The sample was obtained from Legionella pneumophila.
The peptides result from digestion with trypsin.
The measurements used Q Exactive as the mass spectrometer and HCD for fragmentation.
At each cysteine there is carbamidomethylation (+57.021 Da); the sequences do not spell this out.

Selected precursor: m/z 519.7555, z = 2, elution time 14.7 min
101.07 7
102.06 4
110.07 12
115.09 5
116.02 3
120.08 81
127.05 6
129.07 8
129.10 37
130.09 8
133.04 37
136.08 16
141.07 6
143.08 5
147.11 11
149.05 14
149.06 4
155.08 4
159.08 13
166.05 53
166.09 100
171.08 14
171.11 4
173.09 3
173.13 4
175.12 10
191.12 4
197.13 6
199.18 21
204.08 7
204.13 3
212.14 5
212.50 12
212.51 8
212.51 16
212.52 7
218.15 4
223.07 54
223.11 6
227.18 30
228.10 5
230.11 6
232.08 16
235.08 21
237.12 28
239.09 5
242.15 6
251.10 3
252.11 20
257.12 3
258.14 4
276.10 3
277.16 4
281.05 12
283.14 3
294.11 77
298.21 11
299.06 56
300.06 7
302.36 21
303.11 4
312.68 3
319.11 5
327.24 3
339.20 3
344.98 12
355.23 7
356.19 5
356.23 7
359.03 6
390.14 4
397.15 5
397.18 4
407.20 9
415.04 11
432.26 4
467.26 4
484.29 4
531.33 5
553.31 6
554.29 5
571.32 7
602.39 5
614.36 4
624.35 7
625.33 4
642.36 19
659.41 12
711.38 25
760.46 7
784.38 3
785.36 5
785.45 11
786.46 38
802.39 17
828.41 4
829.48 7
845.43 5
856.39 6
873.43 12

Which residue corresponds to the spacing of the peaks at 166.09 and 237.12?
For a gap of 71.03, the match is alanine (A), with residue mass 71.04.

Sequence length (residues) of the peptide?
It has 9 residues.

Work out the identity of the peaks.
166.09 (y1) | 237.12 (y2) | 397.15 (y3) | 356.23 (b3) | 484.29 (b4) | 571.32 (b5) | 642.36 (b6) | 802.39 (b7) | 873.43 (b8) | 339.20 (b3-NH3) | 467.26 (b4-NH3) | 553.31 (b5-H2O) | 554.29 (b5-NH3) | 277.16 (b5-H2O^2) | 624.35 (b6-H2O) | 625.33 (b6-NH3) | 312.68 (b6-H2O^2) | 784.38 (b7-H2O) | 785.36 (b7-NH3) | 856.39 (b8-NH3) | 614.36 (a6) | 845.43 (a8) | 303.11 (internal-ACA) | 319.11 (internal-SAC) | 356.19 (internal-VQQ) | 390.14 (internal-SACA) | 101.07 (Imm-Q) | 120.08 (Imm-F) | 133.04 (Imm-C(cam))

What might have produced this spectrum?
KVQQSACAF
Confidence: confident
Runners-up: none

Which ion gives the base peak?
The peak at m/z 166.09 comes from y1, that is, the last residue (F), charge 1+.

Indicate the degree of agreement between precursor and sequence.
The deviation from the calculated m/z of 519.7555 is 0.0 ppm.